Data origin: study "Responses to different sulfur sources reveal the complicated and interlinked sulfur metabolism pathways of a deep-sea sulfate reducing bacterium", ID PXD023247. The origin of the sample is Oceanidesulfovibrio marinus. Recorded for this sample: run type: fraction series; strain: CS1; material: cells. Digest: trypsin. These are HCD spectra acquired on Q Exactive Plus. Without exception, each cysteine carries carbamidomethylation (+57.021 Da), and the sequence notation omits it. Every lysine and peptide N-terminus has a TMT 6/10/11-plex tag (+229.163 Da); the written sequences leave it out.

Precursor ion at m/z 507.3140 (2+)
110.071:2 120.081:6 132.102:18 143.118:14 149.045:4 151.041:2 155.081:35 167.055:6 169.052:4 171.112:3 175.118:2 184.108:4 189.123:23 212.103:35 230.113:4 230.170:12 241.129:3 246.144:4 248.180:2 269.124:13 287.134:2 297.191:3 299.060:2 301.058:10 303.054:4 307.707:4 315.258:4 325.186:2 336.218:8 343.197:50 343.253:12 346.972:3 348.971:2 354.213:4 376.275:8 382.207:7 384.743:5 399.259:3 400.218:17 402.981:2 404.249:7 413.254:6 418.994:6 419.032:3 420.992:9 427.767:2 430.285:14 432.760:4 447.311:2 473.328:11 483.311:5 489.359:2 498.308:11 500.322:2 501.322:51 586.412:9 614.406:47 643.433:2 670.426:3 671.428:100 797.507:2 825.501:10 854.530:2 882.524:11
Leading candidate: LSALGPGGL
Match confidence: 99%
Molecular formula: C43[13C]4H81N10[15N]O13 | Protein match: DNA-directed RNA polymerase subunit beta (rpoB, A0ABX6NLD5) | Protein positions: 529-537 | Taxon: Oceanidesulfovibrio marinus | Measured neutral mass: 1012.613 Da | Termini: one end was not made by the enzyme
Peaks accounted for: y(1) at 132.102; int GP at 155.081; y(2)-H2O at 171.112; y(2) at 189.123; int GPG at 212.103; whole tag at 230.170; y(3) at 246.144; int GPGG at 269.124; a(1) at 315.258; y(4)-H2O at 325.186; y(4) at 343.197; b(1) at 343.253; y(5) at 400.218; b(2) at 430.285; a(3) at 473.328; b(3)-H2O at 483.311; parent-H2O^2 at 498.308; b(3) at 501.322; a(4) at 586.412; b(4) at 614.406; a(5) at 643.433; b(5) at 671.428; a(7) at 797.507; b(7) at 825.501; a(8) at 854.530; b(8) at 882.524